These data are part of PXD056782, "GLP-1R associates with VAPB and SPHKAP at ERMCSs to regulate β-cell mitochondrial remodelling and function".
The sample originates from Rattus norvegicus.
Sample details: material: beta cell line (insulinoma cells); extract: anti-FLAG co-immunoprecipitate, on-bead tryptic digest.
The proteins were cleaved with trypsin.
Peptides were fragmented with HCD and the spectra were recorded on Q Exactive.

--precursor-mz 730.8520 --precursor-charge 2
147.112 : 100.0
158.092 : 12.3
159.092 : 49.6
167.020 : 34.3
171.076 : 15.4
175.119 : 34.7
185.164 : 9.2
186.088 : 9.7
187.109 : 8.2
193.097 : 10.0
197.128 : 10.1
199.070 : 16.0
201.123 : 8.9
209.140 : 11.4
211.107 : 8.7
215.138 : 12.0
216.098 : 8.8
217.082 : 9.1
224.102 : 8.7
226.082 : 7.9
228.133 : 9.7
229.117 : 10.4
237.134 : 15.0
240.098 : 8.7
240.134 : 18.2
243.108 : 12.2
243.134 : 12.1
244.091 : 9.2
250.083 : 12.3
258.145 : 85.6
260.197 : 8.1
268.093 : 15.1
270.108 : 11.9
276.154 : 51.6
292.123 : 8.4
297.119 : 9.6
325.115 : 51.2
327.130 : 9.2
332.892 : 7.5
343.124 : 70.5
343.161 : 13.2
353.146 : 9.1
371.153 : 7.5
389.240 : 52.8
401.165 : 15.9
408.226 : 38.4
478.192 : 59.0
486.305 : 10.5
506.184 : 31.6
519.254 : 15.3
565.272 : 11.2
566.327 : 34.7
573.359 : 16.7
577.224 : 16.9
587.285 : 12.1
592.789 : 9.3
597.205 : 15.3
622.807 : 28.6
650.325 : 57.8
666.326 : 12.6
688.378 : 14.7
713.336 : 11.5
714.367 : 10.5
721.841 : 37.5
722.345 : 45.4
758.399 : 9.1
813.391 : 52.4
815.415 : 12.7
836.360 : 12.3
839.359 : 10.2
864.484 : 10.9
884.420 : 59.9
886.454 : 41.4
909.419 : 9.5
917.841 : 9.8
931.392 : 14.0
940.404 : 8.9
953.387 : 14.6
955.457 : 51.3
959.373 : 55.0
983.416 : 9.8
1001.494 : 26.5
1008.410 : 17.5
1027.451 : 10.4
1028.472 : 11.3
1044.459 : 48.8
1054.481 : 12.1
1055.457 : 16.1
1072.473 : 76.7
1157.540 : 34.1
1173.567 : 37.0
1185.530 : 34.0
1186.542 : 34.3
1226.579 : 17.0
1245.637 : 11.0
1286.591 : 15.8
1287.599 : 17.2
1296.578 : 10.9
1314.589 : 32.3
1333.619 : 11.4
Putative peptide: ESATADAGYAILEK and a sodium ion in place of a proton (+21.982 Da), position not fixed by the fragments (prob. 90%)
Protein match: RNA-binding protein 10 (Rbm10, P70501)
Protein's organism: Rattus norvegicus
Observed mass: 1459.689 Da
Annotated peaks:
147.11: y1
199.07: b2-H2O
217.08: b2
258.15: y2-H2O
270.11: b3-H2O
276.15: y2
371.15: b4-H2O
389.24: y3
573.36: y5
587.29: y11(2+)
597.21: b6
622.81: y12(2+)
666.33: y13(2+)
721.84: prec-H2O(2+)
722.35: prec-NH3(2+)
864.48: y8
959.37: b10
1001.49: y9
1044.46: a11
1072.47: b11
1157.54: a12
1173.57: y11
1185.53: b12
1186.54: b12 isotope
1226.58: y12-H2O
1286.59: a13
1287.60: a13 isotope
1296.58: b13-H2O
1314.59: b13